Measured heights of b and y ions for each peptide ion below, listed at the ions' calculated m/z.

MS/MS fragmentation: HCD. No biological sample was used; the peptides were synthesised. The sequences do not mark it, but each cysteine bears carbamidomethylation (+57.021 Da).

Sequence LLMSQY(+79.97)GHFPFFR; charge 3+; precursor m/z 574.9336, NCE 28
748.813[100%] y11^2+|683.292[77%] y10^2+|566.309[61%] y4|227.175[33%] b2|713.377[18%] y5|805.355[18%] y12^2+|575.747[13%] y8^2+|907.457[13%] y7|175.119[12%] y1|1150.487[11%] y8|
850.436[6%] y6|639.776[5%] y9^2+

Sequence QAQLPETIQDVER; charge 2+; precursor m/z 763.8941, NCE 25
1086.543[100%] y9|328.162[30%] b3|441.246[22%] b4|543.775[22%] y9^2+|1199.627[13%] y10|200.103[7%] b2|646.315[6%] y5|600.317[5%] y10^2+|860.447[5%] y7|1327.685[5%] y11|
759.400[4%] y6|403.230[3%] y3|518.257[3%] y4|664.346[3%] y11^2+|989.490[3%] y8|175.119[2%] y1|304.162[2%] y2

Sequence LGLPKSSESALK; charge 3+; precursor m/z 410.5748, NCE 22
558.817[100%] y11^2+|473.764[72%] y9^2+|530.306[19%] y10^2+|721.373[8%] y7|171.113[7%] b2|147.113[3%] y1|284.197[3%] b3|418.266[3%] y4|425.237[3%] y8^2+|634.341[2%] y6|
849.468[2%] y8|946.520[2%] y9|547.309[1%] y5|970.520[1%] b10

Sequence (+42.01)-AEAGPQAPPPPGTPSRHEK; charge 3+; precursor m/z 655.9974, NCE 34
656.347[100%] y5|650.344[97%] y12^2+|553.291[58%] y10^2+|601.817[54%] y11^2+|243.098[41%] b2|314.135[31%] b3|1105.575[21%] y10|371.156[16%] b4|1008.522[14%] y9|1202.628[12%] y11|
504.765[11%] y9^2+|685.862[9%] y13^2+|1299.680[9%] y12|753.400[8%] y6|667.305[6%] b7|147.113[5%] y1|413.214[4%] y3|826.929[4%] y16^2+|911.469[4%] y8|377.204[3%] y6^2+|
798.418[3%] y15^2+|276.155[2%] y2

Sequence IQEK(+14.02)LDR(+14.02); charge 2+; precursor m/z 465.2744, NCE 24
408.732[100%] y6^2+|189.135[74%] y1|688.399[74%] y5|741.414[72%] b6|242.150[38%] b2|344.703[25%] y5^2+|559.356[24%] y4|417.246[17%] y3|280.182[10%] y4^2+|371.193[10%] b3|
816.457[8%] y6|304.162[3%] y2|626.387[3%] b5

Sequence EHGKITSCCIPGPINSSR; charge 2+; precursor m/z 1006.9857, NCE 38
827.437[100%] y8|267.109[46%] b2|1448.662[28%] y13|324.130[20%] b3|1347.614[19%] y12|940.521[13%] y9|730.384[11%] y7|1260.582[11%] y11|1100.552[10%] y10|463.226[9%] y4|
452.225[6%] b4|565.309[6%] b5|175.119[5%] y1|673.363[5%] y6|262.151[4%] y2|942.464[4%] y17^2+

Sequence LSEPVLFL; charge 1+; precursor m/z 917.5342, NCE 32
526.287[100%] b5|588.376[98%] y5|427.219[46%] b4|639.371[39%] b6|279.170[30%] y2|330.166[24%] b3|201.123[21%] b2|786.440[21%] b7

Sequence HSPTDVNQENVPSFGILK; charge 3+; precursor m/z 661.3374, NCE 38
761.456[100%] y7|538.226[81%] b5|225.098[62%] b2|637.294[42%] b6|260.197[23%] y2|147.113[22%] y1|664.403[21%] y6|751.337[19%] b7|430.302[18%] y4|577.371[18%] y5|
381.231[12%] y7^2+|974.567[12%] y9|879.396[10%] b8|1008.438[10%] b9|423.199[8%] b4|860.524[8%] y8|1122.481[7%] b10|373.281[5%] y3|1103.609[4%] y10|376.172[3%] b7^2+

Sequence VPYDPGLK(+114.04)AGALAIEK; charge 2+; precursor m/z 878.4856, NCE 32
641.380[100%] y12^2+|1281.753[88%] y12|475.219[45%] b4|772.456[38%] y8|828.951[30%] y15^2+|197.128[28%] b2|1014.594[25%] y9|276.155[24%] y2|701.419[22%] y7|389.239[17%] y3|
460.277[16%] y4|147.113[15%] y1|1184.700[13%] y11|1396.779[13%] y13|742.377[11%] b7|1559.843[10%] y14|573.361[8%] y5|698.893[8%] y13^2+|1127.678[7%] y10|984.515[6%] b8|
360.192[5%] b3|1055.552[4%] b9|1367.732[4%] b13|564.343[3%] y10^2+|644.398[3%] y6|1183.611[3%] b11|648.851[2%] b12^2+

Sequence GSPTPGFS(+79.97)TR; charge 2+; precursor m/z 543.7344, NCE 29
744.308[100%] y6|372.657[51%] y6^2+|471.708[21%] y8^2+|343.161[13%] b4|276.167[10%] y2|845.355[6%] y7|942.408[6%] y8|175.119[5%] y1|145.061[4%] b2|242.114[3%] b3|
443.165[2%] y3

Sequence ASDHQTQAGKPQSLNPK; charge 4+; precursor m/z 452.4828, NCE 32
783.436[100%] y7|392.222[54%] y7^2+|244.166[40%] y2|520.298[32%] y10^2+|579.296[29%] y16^3+|558.325[16%] y5|511.943[12%] y14^3+|484.780[11%] y9^2+|634.852[11%] y12^2+|159.076[10%] b2|
550.285[10%] y15^3+|686.383[10%] y6|358.208[9%] y3|539.221[8%] b5|640.269[8%] b6|698.881[8%] y13^2+|147.113[7%] y1|456.269[7%] y8^2+|584.328[6%] y11^2+|768.327[6%] b7|
320.638[5%] b6^2+|411.162[5%] b4|471.293[4%] y4|968.552[4%] y9|767.410[3%] y14^2+|270.114[2%] b5^2+|384.667[2%] b7^2+|1039.589[2%] y10

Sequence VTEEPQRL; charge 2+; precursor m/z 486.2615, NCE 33
513.314[100%] y4|771.400[86%] y6|872.447[46%] y7|642.357[41%] y5|201.123[22%] b2|257.161[13%] y4^2+|288.203[6%] y2|330.166[3%] b3|416.262[3%] y3|436.727[2%] y7^2+

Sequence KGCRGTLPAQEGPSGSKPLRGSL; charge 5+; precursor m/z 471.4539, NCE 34
387.208[100%] b7^2+|471.253[66%] b9^2+|642.393[33%] y6|549.817[28%] y11^2+|578.328[27%] y12^2+|501.291[23%] y10^2+|435.734[21%] b8^2+|535.282[16%] b10^2+|366.880[15%] y11^3+|642.849[11%] y13^2+|
132.102[9%] y1|773.409[8%] b7|321.700[6%] y6^2+|186.124[5%] b2|330.666[5%] b6^2+|914.542[5%] y9|1001.574[5%] y10|432.257[3%] y4|770.488[3%] y7|857.520[3%] y8|
385.748[2%] y7^2+|545.341[2%] y5|660.325[2%] b6|941.499[2%] b9|290.825[1%] b8^3+|385.888[1%] y12^3+|599.803[1%] b11^2+|628.314[1%] b12^2+

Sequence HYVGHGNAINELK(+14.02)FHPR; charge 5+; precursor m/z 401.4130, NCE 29
383.175[100%] b7^2+|418.694[82%] b8^2+|527.793[46%] y8^2+|272.172[42%] y2|406.250[28%] y6^2+|556.299[25%] y4|326.154[23%] b6^2+|297.643[18%] b5^2+|175.119[15%] y1|470.772[13%] y7^2+|
349.708[12%] y5^2+|301.130[11%] b2|457.219[11%] b4|409.231[10%] y3|698.410[9%] y5|136.589[6%] y2^2+|271.169[6%] y6^3+|532.257[4%] b10^2+|811.494[3%] y6|314.184[2%] y7^3+|
475.236[2%] b9^2+|584.335[2%] y9^2+|594.278[2%] b5|836.380[2%] b8